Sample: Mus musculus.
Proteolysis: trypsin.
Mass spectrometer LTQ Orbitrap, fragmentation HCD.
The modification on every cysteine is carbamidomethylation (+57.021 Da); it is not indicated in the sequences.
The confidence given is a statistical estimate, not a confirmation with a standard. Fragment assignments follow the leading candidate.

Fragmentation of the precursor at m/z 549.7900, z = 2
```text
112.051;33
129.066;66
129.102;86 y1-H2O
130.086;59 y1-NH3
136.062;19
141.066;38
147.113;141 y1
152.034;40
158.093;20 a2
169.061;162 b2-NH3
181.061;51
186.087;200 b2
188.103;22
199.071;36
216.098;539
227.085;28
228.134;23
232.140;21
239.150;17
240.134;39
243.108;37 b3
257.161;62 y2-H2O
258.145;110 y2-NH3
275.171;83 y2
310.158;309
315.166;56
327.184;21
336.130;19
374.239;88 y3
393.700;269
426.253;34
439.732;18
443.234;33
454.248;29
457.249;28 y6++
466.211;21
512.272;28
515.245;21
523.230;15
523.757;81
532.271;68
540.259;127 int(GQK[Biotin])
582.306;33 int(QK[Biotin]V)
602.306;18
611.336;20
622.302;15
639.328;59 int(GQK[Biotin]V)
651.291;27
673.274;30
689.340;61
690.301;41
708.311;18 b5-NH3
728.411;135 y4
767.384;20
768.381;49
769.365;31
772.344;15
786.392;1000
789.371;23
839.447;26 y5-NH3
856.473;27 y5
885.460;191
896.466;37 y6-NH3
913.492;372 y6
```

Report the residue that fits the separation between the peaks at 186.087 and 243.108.
The match is glycine (G): gap 57.021, residue mass 57.021.

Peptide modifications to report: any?
Yes, it has biotinylation on K5.

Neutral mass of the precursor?
Neutral mass = 2 × (m/z − 1.00728) = 1097.565 Da.

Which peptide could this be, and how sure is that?
GQGQK[Biotin]VQK
P(correct): 90%
Alternatives: n/a

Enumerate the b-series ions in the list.
b2 and b3.

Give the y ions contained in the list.
y1, y2, y3, y4, y5 and y6.